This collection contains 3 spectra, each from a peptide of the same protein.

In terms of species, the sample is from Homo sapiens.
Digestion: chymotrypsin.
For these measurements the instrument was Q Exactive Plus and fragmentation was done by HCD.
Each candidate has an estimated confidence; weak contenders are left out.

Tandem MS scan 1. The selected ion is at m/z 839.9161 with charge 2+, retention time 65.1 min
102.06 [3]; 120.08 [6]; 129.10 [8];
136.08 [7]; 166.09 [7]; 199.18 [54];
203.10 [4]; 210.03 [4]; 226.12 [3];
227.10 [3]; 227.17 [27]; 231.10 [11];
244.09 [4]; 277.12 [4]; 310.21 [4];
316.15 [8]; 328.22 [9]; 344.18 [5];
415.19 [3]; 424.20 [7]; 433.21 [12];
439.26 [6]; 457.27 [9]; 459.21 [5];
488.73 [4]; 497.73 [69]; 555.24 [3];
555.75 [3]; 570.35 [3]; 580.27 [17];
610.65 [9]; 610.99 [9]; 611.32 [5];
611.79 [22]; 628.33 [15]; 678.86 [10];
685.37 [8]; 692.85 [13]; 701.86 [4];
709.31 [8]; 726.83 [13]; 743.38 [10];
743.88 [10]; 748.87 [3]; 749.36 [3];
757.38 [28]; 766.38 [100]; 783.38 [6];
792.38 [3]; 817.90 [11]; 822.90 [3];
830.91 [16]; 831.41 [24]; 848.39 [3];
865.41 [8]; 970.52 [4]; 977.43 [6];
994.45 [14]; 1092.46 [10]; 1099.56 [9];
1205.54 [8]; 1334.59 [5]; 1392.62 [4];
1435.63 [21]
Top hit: IITELDEREREEF, probability 0.99
Peak assignments:
120.08  F immonium
166.09  y1
199.18  a2
203.10  internal-TE-CO
227.17  b2
231.10  internal-TE
277.12  y2-H2O
310.21  b3-H2O
328.22  b3
344.18  internal-ITE
415.19  internal-ERE
433.21  y6(2+)
439.26  b4-H2O
457.27  b4
459.21  internal-TELD
488.73  y7-H2O(2+)
497.73  y7(2+)
555.24  y8(2+)
555.75  y8(2+) isotope
570.35  b5
580.27  y4
611.79  y9(2+)
628.33  b10(2+)
685.37  b6
692.85  b11(2+)
709.31  y5
726.83  y11(2+)
757.38  b12(2+)
783.38  y12(2+)
830.91  precursor-H2O(2+)
831.41  precursor-NH3(2+)
848.39  y6-NH3
865.41  y6
970.52  b8
977.43  y7-NH3
994.45  y7
1092.46  y8-NH3
1099.56  b9
1205.54  y9-NH3
1334.59  y10-NH3
1435.63  y11-NH3

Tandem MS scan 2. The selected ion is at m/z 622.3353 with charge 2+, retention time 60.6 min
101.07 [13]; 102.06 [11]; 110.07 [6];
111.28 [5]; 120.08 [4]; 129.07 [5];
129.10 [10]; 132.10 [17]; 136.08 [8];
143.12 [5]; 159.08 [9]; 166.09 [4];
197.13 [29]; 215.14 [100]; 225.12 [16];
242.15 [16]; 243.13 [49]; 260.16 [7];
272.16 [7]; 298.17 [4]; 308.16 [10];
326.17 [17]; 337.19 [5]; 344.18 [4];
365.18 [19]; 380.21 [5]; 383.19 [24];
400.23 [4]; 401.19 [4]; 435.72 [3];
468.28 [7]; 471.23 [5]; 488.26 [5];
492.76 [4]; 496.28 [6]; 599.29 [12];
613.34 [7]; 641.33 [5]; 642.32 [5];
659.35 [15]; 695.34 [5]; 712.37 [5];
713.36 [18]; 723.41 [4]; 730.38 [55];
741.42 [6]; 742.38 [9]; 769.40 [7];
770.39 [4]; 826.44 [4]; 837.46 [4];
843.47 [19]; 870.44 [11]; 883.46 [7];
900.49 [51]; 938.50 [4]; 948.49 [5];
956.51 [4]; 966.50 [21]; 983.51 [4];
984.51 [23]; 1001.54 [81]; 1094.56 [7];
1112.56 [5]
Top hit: ELTGLARGGEQL, probability 0.99
Peak assignments:
101.07  Q immonium
102.06  a1
132.10  y1
159.08  internal-TG
215.14  a2
225.12  b2-H2O
242.15  y2-H2O
243.13  b2
260.16  y2
272.16  internal-LTG
326.17  b3-H2O
344.18  b3
383.19  b4-H2O
492.76  b10(2+)
496.28  b5-H2O
641.33  y6-H2O
642.32  y6-NH3
659.35  y6
712.37  y7-H2O
713.36  y7-NH3
723.41  b7-H2O
730.38  y7
741.42  b7
826.44  y8-NH3
837.46  b9-H2O
843.47  y8
883.46  y9-NH3
900.49  y9
956.51  a10
966.50  b10-H2O
984.51  b10
1001.54  y10
1094.56  b11-H2O
1112.56  b11

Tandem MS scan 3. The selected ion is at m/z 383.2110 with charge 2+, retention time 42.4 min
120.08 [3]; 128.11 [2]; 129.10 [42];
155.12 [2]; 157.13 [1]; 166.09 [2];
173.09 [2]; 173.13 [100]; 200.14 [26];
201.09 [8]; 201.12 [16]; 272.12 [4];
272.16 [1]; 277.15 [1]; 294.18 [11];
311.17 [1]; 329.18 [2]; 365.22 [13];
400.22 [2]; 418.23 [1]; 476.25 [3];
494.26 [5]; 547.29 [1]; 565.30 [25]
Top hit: SLAEAKF, probability 0.99
Peak assignments:
120.08  F immonium
166.09  y1
173.09  internal-AE-CO
173.13  a2
200.14  internal-AK
201.09  internal-AE
201.12  b2
272.12  internal-AEA
272.16  b3
277.15  y2-NH3
294.18  y2
311.17  internal-EAK-H2O
329.18  internal-EAK
365.22  y3
400.22  internal-AEAK
476.25  y4-H2O
494.26  y4
547.29  y5-H2O
565.30  y5

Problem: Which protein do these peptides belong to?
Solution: V-type proton ATPase subunit D (ATP6V1D, Q9Y5K8).

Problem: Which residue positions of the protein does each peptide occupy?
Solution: SLAEAKF (68-74), ELTGLARGGEQL (120-131), IITELDEREREEF (187-199).

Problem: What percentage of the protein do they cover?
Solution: Out of 247 residues, 32; that is 13%.